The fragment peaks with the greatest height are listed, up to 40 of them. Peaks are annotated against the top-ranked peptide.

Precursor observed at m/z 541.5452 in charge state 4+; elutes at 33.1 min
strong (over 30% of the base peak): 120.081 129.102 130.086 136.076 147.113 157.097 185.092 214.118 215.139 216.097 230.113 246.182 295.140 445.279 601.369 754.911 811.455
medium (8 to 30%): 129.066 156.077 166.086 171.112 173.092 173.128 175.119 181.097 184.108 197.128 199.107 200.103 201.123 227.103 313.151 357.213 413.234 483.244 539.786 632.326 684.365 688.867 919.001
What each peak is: y1 (147.113) | y2 (246.182) | y4 (445.279) | y6 (601.369) | y8(2+) (413.234) | y14(2+) (754.911) | y15(2+) (811.455) | y17(2+) (919.001) | b2 (129.066) | b3 (230.113) | y1-18 (129.102) | y1-17 (130.086) | y3-17 (357.213) | internal PSQ-18 (295.140) | internal PSQ (313.151)
Call: GATPSQIGEILRDSHGVAQVK
Confidence: 99%
Formula: C92H155N29O31 | Precursor mass error: +3.4 ppm | Intensity explained: 43% | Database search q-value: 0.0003

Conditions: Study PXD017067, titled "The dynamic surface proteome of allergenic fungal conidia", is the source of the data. Conditions of this sample: organism: Alternaria alternata; material: resting conidia. The sample was digested using trypsin. The experiment used Q Exactive as its mass spectrometer.